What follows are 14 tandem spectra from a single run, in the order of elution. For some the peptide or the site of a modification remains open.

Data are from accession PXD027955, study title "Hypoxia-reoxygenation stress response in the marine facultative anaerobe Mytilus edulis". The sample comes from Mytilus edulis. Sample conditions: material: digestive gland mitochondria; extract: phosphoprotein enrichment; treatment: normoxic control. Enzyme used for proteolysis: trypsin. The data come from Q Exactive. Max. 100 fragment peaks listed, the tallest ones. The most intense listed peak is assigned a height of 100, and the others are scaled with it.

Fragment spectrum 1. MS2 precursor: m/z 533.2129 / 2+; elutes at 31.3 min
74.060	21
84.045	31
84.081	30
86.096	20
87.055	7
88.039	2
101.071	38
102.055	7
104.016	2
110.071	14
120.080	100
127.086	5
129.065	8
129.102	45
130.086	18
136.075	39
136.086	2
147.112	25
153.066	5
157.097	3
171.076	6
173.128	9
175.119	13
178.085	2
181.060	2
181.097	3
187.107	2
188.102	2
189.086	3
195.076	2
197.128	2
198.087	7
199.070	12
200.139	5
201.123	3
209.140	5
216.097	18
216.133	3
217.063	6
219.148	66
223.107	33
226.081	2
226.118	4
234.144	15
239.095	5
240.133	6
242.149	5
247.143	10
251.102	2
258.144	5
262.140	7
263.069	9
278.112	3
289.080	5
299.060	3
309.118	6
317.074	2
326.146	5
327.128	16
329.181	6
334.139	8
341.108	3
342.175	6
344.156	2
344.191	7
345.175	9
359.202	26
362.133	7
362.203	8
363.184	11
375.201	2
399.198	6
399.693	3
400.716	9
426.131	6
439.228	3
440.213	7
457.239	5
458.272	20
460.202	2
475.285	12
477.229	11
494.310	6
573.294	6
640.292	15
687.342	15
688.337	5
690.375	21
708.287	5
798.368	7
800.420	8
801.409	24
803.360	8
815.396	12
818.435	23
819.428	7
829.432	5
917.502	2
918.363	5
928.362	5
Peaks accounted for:
147.112  y1 +K
262.140  y2 +D
363.184  y3 +T
477.229  y4 +N
640.292  y5 +Y
803.360  y6 +Y
263.069  b2 +M(+15.99)D
426.131  b3 +Y
129.102  y1-18
130.086  y1-17
345.175  y3-18
460.202  y4-17
199.070  b2-64
362.133  b3-64
74.060  T immonium
84.081  K-17 immonium
87.055  N immonium
88.039  D immonium
136.075  Y immonium
Likeliest peptide: M(+15.99)DYYNTDK, 90%
PTMs: oxidation on M1
Molecular formula: C45H64N10O18S
Calculated monoisotopic mass: 1064.4121 Da
Error: -0.8 ppm
Species: Mytilus edulis
Neutral mass: 1064.411 Da

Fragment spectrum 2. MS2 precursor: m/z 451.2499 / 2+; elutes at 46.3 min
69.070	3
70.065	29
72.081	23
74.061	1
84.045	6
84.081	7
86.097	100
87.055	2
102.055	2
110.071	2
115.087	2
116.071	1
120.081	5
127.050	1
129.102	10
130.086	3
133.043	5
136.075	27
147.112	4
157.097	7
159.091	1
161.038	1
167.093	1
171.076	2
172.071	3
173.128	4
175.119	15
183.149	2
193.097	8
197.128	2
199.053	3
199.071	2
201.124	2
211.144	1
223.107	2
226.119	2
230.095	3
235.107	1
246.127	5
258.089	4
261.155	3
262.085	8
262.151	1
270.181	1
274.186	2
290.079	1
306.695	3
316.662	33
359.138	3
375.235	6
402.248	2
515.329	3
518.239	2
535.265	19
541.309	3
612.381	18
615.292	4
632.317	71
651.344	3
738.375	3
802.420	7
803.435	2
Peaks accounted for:
175.119  y1 +R
274.186  y2 +V
375.235  y3 +T
535.265  y4 +C(+57.02)
632.317  y5 +P
316.662  y5^2+
802.420  y7 +GI
157.097  b2 +VG
270.181  b3 +I
518.239  y4-17
615.292  y5-17
129.102  a2
173.128  internal-TV-28
183.149  internal-IP-28
201.124  internal-TV
211.144  internal-IP
230.095  internal-PC(+57.02)-28
258.089  internal-PC(+57.02)
262.085  internal-C(+57.02)T
359.138  internal-PC(+57.02)T
70.065  P immonium
72.081  V immonium
74.061  T immonium
86.097  L/I immonium
133.043  C(cam) immonium
Likeliest peptide: VGIPC(+57.02)TVR, 99%
PTMs: carbamidomethylation on C5
Molecular formula: C38H68N12O11S
Calculated monoisotopic mass: 900.4851 Da
Error: +0.1 ppm
Species: Mytilus edulis
Neutral mass: 900.485 Da

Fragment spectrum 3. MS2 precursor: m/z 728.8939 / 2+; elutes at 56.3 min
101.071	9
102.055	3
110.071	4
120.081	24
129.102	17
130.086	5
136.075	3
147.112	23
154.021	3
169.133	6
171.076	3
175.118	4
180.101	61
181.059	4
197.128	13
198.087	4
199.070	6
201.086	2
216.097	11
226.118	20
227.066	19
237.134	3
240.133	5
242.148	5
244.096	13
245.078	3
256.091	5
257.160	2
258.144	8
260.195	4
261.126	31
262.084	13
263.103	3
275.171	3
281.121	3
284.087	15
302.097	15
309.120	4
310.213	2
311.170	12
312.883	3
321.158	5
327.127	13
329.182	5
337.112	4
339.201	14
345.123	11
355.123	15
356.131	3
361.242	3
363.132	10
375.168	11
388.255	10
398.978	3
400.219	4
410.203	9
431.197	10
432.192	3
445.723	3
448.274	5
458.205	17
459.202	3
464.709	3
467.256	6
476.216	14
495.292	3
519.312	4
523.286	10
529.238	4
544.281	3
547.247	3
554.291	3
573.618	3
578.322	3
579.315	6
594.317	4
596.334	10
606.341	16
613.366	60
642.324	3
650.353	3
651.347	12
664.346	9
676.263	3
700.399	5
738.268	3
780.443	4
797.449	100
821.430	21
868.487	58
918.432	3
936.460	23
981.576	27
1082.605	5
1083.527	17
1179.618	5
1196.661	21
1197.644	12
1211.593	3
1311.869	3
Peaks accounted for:
147.112  y1 +K
275.171  y2 +Q
388.255  y3 +L
613.366  y5 +PQ
700.399  y6 +S
797.449  y7 +P
868.487  y8 +A
981.576  y9 +L
1196.661  y11 +NT
261.126  b2 +LM(+15.99)
375.168  b3 +N
476.216  b4 +T
129.102  y1-18
130.086  y1-17
257.160  y2-18
258.144  y2-17
596.334  y5-17
197.128  b2-64
311.170  b3-64
458.205  b4-18
642.324  b6-18
329.182  internal-NTL
339.201  internal-PQL
345.123  internal-M(+15.99)NT-18
363.132  internal-M(+15.99)NT
400.219  internal-NTLA
410.203  internal-PSPQ
523.286  internal-PSPQL
651.347  internal-PSPQLQ
101.071  Q immonium
Likeliest peptide: LM(+15.99)NTLAPSPQLQK, 99%
PTMs: oxidation on M2
Molecular formula: C63H109N17O20S
Calculated monoisotopic mass: 1455.7756 Da
Error: -1.6 ppm
Species: Mytilus edulis
Neutral mass: 1455.773 Da

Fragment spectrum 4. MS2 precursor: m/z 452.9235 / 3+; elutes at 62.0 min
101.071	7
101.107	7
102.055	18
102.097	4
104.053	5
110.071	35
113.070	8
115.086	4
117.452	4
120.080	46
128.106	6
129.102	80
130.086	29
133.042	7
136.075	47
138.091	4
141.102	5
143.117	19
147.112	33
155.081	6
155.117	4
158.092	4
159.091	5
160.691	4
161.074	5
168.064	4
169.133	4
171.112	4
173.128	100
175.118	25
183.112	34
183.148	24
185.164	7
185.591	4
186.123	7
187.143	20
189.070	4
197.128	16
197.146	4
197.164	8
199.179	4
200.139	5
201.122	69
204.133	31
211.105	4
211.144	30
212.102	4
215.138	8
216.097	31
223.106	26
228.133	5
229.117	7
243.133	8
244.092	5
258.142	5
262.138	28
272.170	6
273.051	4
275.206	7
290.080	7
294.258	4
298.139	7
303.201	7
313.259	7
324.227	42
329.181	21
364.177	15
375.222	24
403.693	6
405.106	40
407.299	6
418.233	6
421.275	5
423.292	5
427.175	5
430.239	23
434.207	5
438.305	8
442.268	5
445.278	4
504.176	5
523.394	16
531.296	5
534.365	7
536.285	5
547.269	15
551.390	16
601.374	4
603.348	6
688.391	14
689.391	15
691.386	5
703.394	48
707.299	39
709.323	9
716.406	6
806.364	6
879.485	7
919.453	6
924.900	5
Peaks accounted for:
147.112  y1 +K
204.133  y2 +G
303.201  y3 +V
418.233  y4 +D
547.269  y5 +E
707.299  y6 +C(+57.02)
806.364  y7 +V
403.693  y7^2+
919.453  y8 +L
438.305  b4
551.390  b5 +L
129.102  y1-18
130.086  y1-17
186.123  y2-18
211.144  b2-17
421.275  b4-17
534.365  b5-17
101.107  a1
523.394  a5
102.055  E immonium
133.042  C(cam) immonium
Likeliest peptide: KVPILVC(+57.02)EDVGK, 99%
PTMs: carbamidomethylation on C7
Molecular formula: C60H105N15O18S
Calculated monoisotopic mass: 1355.7483 Da
Error: +0.3 ppm
Species: Mytilus edulis
Neutral mass: 1355.749 Da

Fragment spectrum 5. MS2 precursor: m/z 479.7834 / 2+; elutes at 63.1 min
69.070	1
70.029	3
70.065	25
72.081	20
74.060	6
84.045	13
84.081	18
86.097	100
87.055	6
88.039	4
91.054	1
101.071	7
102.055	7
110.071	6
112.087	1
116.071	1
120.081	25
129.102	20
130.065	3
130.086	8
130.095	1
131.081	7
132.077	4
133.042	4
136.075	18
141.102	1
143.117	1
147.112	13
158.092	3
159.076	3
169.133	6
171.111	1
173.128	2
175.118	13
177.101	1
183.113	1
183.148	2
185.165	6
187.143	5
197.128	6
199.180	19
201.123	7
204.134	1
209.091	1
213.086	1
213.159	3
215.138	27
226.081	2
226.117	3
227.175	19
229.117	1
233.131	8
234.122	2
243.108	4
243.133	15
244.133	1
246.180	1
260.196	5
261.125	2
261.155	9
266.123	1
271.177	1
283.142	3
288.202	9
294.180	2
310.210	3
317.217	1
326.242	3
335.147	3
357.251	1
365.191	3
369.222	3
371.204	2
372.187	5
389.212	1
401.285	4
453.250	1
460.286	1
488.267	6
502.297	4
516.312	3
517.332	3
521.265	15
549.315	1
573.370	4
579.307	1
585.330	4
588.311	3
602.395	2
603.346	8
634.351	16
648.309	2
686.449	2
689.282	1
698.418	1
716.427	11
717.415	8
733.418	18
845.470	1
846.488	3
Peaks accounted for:
147.112  y1 +K
261.155  y2 +N
389.212  y3 +Q
502.297  y4 +L
603.346  y5 +T
716.427  y6 +L
845.470  y7 +E
243.133  b2 +LE
129.102  y1-18
130.086  y1-17
371.204  y3-18
372.187  y3-17
585.330  y5-18
215.138  a2
74.060  T immonium
84.045  E-18 immonium
84.081  K-17 immonium
86.097  L/I immonium
87.055  N immonium
101.071  Q immonium
102.055  E immonium
Likeliest peptide: LELTLQNK, 99%
PTMs: none
Molecular formula: C42H75N11O14
Calculated monoisotopic mass: 957.5495 Da
Error: +2.9 ppm
Neutral mass: 957.552 Da

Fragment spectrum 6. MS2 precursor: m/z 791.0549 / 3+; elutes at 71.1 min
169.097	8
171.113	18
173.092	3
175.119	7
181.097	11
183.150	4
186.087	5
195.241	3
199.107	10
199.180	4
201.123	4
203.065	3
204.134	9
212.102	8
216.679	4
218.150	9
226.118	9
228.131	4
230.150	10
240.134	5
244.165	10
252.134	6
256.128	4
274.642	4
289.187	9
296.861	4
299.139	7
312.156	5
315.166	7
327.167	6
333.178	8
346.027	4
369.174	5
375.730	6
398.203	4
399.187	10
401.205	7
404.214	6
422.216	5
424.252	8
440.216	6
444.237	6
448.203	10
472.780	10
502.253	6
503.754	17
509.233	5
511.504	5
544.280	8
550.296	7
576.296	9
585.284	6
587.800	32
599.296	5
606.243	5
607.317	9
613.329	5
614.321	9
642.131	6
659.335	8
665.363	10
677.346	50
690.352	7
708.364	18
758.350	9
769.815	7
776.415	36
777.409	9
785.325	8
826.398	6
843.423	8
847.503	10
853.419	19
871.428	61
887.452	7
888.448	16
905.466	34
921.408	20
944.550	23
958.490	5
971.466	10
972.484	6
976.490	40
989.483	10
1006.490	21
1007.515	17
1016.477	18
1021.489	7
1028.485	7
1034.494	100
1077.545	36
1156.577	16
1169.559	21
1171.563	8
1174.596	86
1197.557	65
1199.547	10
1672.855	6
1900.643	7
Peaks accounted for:
204.134  y2 +GK
333.178  y3 +E
448.203  y4 +D
576.296  y5 +K
677.346  y6 +T
776.415  y7 +V
905.466  y8 +E
976.490  y9 +A
1077.545  y10 +T
1174.596  y11 +P
587.800  y11^2+
171.113  b2 +LG
550.296  b5 +IEH
607.317  b6 +G
708.364  b7 +T
871.428  b8 +Y
1034.494  b9 +Y
1197.557  b10 +Y
315.166  y3-18
659.335  y6-18
887.452  y8-18
958.490  y9-18
1156.577  y11-18
690.352  b7-18
853.419  b8-18
1016.477  b9-18
1169.559  a10
173.092  internal-TA
181.097  internal-PT-18
199.107  internal-PT
201.123  internal-VT
230.150  internal-TK
399.187  internal-PTAE
401.205  internal-TAEV
Likeliest peptide: LGIEHGTYYYPTAEVTKDEGK, 99%
PTMs: none
Molecular formula: C107H159N25O36
Calculated monoisotopic mass: 2370.1380 Da
Error: +2.1 ppm
Neutral mass: 2370.143 Da

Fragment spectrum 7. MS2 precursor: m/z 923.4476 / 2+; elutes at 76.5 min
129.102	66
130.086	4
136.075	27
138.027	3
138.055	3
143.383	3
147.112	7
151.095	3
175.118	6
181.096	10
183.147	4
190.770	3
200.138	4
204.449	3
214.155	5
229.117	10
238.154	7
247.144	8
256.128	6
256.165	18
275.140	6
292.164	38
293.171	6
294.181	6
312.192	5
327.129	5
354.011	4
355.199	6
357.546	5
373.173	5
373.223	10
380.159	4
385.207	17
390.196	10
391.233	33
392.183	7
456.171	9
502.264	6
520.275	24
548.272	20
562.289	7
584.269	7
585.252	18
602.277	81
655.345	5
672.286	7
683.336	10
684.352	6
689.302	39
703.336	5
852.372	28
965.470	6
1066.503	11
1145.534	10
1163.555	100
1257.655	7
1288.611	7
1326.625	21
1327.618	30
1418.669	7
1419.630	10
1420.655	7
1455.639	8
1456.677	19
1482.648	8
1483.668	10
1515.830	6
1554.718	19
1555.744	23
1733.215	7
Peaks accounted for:
147.112  y1 +K
390.196  y3 +NE
602.277  y5 +PD
689.302  y6 +S
852.372  y7 +Y
965.470  y8 +L
1066.503  y9 +T
1163.555  y10 +P
1326.625  y11 +Y
1455.639  y12 +E
1554.718  y13 +V
292.164  b2 +YK
391.233  b3 +V
520.275  b4 +E
683.336  b5 +Y
1456.677  b12
129.102  y1-18
130.086  y1-17
373.173  y3-17
584.269  y5-18
585.252  y5-17
672.286  y6-17
1145.534  y10-18
275.140  b2-17
373.223  b3-18
502.264  b4-18
655.345  a5
229.117  internal-VE
294.181  internal-PTL-18
312.192  internal-PTL
327.129  internal-PDN
392.183  internal-VEY
456.171  internal-PDNE
562.289  internal-PTLYS
136.075  Y immonium
1327.618  y11 isotope
Likeliest peptide: YKVEYPTLYSPDNEK, 99%
PTMs: none
Molecular formula: C85H124N18O28
Calculated monoisotopic mass: 1844.8832 Da
Error: -1.4 ppm
Species: Mytilus edulis
Neutral mass: 1844.881 Da

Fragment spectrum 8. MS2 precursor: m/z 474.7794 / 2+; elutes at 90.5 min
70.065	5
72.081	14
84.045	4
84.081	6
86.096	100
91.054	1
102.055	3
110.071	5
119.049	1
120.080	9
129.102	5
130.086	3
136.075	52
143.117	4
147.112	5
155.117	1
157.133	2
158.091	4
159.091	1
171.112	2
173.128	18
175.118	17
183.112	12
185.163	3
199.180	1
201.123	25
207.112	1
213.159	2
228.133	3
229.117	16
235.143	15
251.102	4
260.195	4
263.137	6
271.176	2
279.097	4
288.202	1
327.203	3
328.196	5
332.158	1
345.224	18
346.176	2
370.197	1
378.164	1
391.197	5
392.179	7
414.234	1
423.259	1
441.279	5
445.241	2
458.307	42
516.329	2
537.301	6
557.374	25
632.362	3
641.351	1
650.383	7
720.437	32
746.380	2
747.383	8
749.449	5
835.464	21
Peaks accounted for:
175.118  y1 +R
288.202  y2 +L
345.224  y3 +G
458.307  y4 +L
557.374  y5 +V
720.437  y6 +Y
835.464  y7 +D
229.117  b2 +LD
392.179  b3 +Y
158.091  y1-17
271.176  y2-17
328.196  y3-17
441.279  y4-17
201.123  a2
143.117  internal-LG-28
171.112  internal-LG
185.163  internal-VL-28
213.159  internal-VL
235.143  internal-YV-28
251.102  internal-DY-28
263.137  internal-YV
279.097  internal-DY
378.164  internal-DYV
72.081  V immonium
86.096  L/I immonium
136.075  Y immonium
Likeliest peptide: LDYVLGLR, 99%
PTMs: none
Molecular formula: C44H73N11O12
Calculated monoisotopic mass: 947.5440 Da
Error: +0.2 ppm
Neutral mass: 947.544 Da
Likely also present: LSVLNYLK/2 at m/z 475.29, with y1 147.112, y2 260.195, y3 423.259, y4 537.301, y5 650.383, y6 749.449

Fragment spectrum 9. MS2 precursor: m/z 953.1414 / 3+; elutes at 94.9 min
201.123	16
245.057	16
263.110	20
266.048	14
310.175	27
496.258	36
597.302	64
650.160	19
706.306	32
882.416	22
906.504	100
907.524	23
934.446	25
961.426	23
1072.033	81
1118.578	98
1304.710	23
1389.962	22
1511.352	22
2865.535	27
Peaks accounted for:
310.175  y2 +YK
496.258  y3 +W
597.302  y4 +T
906.504  y7 +PIV
1118.578  y9 +PD
1072.033  y18^2+
201.123  internal-LS
Likeliest peptide: VAETTNVYLSC(+57.02)QTSGKPDPIVTWYK, 90%
PTMs: carbamidomethylation on C11
Molecular formula: C128H197N31O41S
Calculated monoisotopic mass: 2856.4004 Da
Error: +0.7 ppm
Species: Mytilus edulis
Neutral mass: 2856.402 Da

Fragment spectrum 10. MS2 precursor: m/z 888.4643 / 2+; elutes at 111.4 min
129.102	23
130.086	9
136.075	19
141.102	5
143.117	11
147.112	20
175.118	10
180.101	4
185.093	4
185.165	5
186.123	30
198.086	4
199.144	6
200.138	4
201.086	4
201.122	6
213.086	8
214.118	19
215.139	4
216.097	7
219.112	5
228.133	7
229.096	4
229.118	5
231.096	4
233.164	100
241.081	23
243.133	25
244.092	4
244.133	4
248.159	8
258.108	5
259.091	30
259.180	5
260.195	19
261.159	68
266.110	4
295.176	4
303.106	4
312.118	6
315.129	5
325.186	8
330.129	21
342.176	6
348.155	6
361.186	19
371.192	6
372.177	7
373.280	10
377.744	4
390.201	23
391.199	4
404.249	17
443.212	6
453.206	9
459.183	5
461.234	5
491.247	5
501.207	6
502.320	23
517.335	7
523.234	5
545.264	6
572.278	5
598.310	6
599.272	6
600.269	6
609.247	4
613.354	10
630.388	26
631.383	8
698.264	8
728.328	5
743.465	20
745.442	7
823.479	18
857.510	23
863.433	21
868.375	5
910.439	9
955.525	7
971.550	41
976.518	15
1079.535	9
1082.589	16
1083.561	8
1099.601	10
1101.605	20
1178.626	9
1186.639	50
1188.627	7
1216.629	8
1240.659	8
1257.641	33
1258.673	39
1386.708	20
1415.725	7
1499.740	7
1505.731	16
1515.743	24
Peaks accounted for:
147.112  y1 +K
260.195  y2 +L
373.280  y3 +L
502.320  y4 +E
630.388  y5 +Q
743.465  y6 +L
857.510  y7 +N
971.550  y8 +N
1099.601  y9 +Q
1186.639  y10 +S
1386.708  y12 +EA
1515.743  y13 +E
261.159  b2 +FL
390.201  b3 +E
129.102  y1-18
130.086  y1-17
613.354  y5-17
1082.589  y9-17
1240.659  y11-17
572.278  b5-18
233.164  a2
198.086  internal-SQ-18
200.138  internal-NL-28
201.086  internal-EA
215.139  internal-LE-28
216.097  internal-SQ
228.133  internal-NL
231.096  internal-EE-28
241.081  internal-EE-18
243.133  internal-LE
258.108  internal-QE
259.091  internal-EE
312.118  internal-EEA-18
330.129  internal-EEA
342.176  internal-NNL
371.192  internal-LQE
372.177  internal-LEE
443.212  internal-LEEA
Likeliest peptide: FLEEASQNNLQELLK, 99%
PTMs: none
Molecular formula: C78H126N20O27
Calculated monoisotopic mass: 1774.9101 Da
Error: +2.2 ppm
Species: Mytilus edulis
Neutral mass: 1774.914 Da
Likely also present: NVFAQDENIDIIGVTK/2 at m/z 888.46, with b2 214.118, y2 248.159, b3 361.186, y4 404.249, y5 517.335, y7 745.442, y10 1101.605, y13 1415.725

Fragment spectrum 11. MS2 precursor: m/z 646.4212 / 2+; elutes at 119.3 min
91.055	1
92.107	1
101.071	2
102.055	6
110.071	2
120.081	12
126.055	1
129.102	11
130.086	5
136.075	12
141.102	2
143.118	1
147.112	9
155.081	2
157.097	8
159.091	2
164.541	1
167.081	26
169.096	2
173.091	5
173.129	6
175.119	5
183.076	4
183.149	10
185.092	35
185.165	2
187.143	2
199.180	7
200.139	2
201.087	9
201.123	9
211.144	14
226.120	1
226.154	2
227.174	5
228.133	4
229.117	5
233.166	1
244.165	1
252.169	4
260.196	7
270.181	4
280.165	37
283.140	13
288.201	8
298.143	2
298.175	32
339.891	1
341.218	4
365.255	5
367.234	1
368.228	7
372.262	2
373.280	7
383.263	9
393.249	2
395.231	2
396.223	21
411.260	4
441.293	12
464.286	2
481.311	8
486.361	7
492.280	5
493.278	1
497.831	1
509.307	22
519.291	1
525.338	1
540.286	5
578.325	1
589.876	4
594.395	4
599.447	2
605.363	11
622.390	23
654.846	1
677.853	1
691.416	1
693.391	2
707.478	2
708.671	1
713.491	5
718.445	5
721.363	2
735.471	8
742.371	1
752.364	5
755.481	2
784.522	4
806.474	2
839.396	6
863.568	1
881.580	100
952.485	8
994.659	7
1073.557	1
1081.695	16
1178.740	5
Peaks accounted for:
147.112  y1 +K
260.196  y2 +L
373.280  y3 +L
486.361  y4 +L
599.447  y5 +L
713.491  y6 +N
784.522  y7 +A
881.580  y8 +P
441.293  y8^2+
994.659  y9 +I
497.831  y9^2+
1081.695  y10 +S
1178.740  y11 +P
589.876  y11^2+
211.144  b2 +IP
298.175  b3 +S
411.260  b4 +I
693.391  b7 +PAN
806.474  b8 +L
129.102  y1-18
130.086  y1-17
280.165  b3-18
393.249  b4-18
183.149  a2
270.181  a3
383.263  a4
141.102  internal-PA-28
157.097  internal-PS-28
167.081  internal-PS-18
169.096  internal-PA
173.129  internal-SI-28
185.092  internal-PS
199.180  internal-LL-28
200.139  internal-NL-28
201.123  internal-SI
227.174  internal-LL
228.133  internal-NL
283.140  internal-PAN
341.218  internal-NLL
395.231  internal-PSIP
396.223  internal-IPAN
509.307  internal-PANLL
622.390  internal-PANLLL
Likeliest peptide: IPSIPANLLLLK, 99%
PTMs: none
Molecular formula: C62H110N14O15
Calculated monoisotopic mass: 1290.8275 Da
Error: +0.3 ppm
Species: Mytilus edulis
Neutral mass: 1290.828 Da

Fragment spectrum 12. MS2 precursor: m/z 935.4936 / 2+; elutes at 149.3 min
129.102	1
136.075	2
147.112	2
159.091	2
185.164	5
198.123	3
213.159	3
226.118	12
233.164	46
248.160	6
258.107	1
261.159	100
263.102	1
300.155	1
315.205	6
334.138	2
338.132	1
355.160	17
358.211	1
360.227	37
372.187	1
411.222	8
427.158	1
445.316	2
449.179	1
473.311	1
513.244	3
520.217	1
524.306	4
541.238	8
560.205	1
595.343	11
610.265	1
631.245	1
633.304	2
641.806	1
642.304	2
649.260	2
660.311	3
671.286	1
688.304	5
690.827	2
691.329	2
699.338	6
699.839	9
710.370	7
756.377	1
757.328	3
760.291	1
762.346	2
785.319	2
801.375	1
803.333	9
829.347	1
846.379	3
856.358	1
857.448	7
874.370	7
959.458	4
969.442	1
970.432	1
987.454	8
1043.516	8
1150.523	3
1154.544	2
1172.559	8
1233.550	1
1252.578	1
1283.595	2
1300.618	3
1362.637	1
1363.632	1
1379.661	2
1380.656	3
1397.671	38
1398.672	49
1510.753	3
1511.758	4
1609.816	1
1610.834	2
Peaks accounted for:
147.112  y1 +K
261.159  y2 +N
360.227  y3 +V
473.311  y4 +L
1300.618  b11
1397.671  b12 +P
699.338  b12^2+
1510.753  b13 +L
1609.816  b14 +V
129.102  y1-18
1283.595  b11-17
641.806  b11-18^2+
642.304  b11-17^2+
1379.661  b12-18
1380.656  b12-17
690.827  b12-17^2+
691.329  b12-17^2+ isotope
699.839  b12^2+ isotope
1398.672  b12 isotope
1511.758  b13 isotope
Likeliest peptide: KC(+57.02)DNVQAIEEIPLVNK, 80%
Neutral mass: 1868.973 Da

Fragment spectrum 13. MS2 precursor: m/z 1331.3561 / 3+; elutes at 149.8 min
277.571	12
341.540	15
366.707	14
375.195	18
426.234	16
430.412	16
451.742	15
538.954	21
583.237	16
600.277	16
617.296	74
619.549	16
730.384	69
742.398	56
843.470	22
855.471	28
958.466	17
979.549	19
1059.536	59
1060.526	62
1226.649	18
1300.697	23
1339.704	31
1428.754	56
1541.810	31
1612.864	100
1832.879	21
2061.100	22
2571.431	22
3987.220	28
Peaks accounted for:
375.195  y3 +NNK
617.296  y5 +NQ
730.384  y6 +L
843.470  y7 +L
1059.536  y9 +TD
1300.697  y11 +QI
1428.754  y12 +Q
1541.810  y13 +L
1612.864  y14 +A
742.398  b6
855.471  b7 +I
1226.649  b10 +NEQ
1339.704  b11 +I
600.277  y5-17
426.234  internal-PTNL
Likeliest peptide: KELEEIINEQISEGNDPTNLIALQQITDLLNQNNK, 90%
PTMs: none
Molecular formula: C170H283N47O63
Calculated monoisotopic mass: 3991.0386 Da
Error: +2.0 ppm
Species: Mytilus edulis
Neutral mass: 3991.046 Da

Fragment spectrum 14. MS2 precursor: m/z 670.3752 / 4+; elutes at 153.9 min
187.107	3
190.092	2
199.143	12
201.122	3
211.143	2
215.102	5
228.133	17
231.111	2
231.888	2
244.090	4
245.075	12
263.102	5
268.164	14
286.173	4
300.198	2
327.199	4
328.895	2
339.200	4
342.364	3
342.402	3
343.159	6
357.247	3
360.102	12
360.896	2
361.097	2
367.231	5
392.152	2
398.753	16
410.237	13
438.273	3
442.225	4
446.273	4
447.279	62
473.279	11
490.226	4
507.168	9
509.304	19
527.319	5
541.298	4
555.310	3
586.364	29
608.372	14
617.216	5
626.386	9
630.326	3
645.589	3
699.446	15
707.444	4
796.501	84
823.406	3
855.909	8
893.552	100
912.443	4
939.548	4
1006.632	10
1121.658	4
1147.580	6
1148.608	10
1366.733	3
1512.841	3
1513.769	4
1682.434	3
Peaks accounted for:
473.279  y4
586.364  y5 +L
699.446  y6 +I
796.501  y7 +P
398.753  y7^2+
893.552  y8 +P
447.279  y8^2+
1006.632  y9 +L
1121.658  y10 +D
199.143  b2 +VV
286.173  b3 +S
626.386  b7
939.548  b10 +VVD
268.164  b3-18
367.231  b4-18
608.372  b7-18
707.444  b8-18
187.107  internal-VS
211.143  internal-LP
215.102  internal-VD
228.133  internal-VQ
245.075  internal-DE
263.102  internal-FD
327.199  internal-GAVV
343.159  internal-DVQ
360.102  internal-DED
442.225  internal-VDVQ
490.226  internal-DVQF
507.168  internal-FDED
509.304  internal-PILNA
Likeliest peptide: VVSVIGAVVDVQFDEDLPPILNALR, 90%
PTMs: none
Molecular formula: C122H200N30O37
Calculated monoisotopic mass: 2677.4691 Da
Error: +1.0 ppm
Species: Mytilus edulis
Neutral mass: 2677.472 Da